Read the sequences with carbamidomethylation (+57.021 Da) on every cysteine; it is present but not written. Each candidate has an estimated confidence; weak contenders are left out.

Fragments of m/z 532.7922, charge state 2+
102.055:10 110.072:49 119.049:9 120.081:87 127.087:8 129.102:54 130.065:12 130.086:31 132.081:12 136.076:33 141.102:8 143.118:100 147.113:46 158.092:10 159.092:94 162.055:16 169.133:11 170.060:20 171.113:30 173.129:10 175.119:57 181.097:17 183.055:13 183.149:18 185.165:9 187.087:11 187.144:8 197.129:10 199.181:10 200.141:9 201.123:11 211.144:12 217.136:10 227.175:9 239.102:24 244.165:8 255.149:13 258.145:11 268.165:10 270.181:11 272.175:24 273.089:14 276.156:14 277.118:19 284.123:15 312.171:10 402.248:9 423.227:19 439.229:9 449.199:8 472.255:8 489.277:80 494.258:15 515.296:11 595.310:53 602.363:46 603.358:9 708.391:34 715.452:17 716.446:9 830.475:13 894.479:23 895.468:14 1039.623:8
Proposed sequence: AVWLTAFEK - very strong
Modifications: none; Elemental formula: C52H77N11O13; Precursor mass error: -0.4 ppm; Backbone bonds with an ion: 7 of 8; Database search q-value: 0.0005; From protein: Zinc finger C3H1 domain-containing protein (ZFC3H1, O60293); Species: Homo sapiens; Precursor neutral mass: 1063.570 Da
Identified fragments: imm(E) at 102.055 | imm(F) at 120.081 | y1-H2O at 129.102 | y1-NH3 at 130.086 | a2 at 143.118 | y1 at 147.113 | imm(W) at 159.092 | b2 at 171.113 | y2-H2O at 258.145 | y2 at 276.156 | FE internal at 277.118 | y3 at 423.227 | y7-NH3²⁺ at 439.229 | WLTA internal at 472.255 | y4 at 494.258 | y5 at 595.310 | y6 at 708.391 | y7 at 894.479

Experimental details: The sample material stems from Homo sapiens. Conditions of this sample: strain: VCaP; material: prostate cancer cell line. Digestion was done with trypsin. The spectra come from Q Exactive Plus, and fragmentation was by HCD.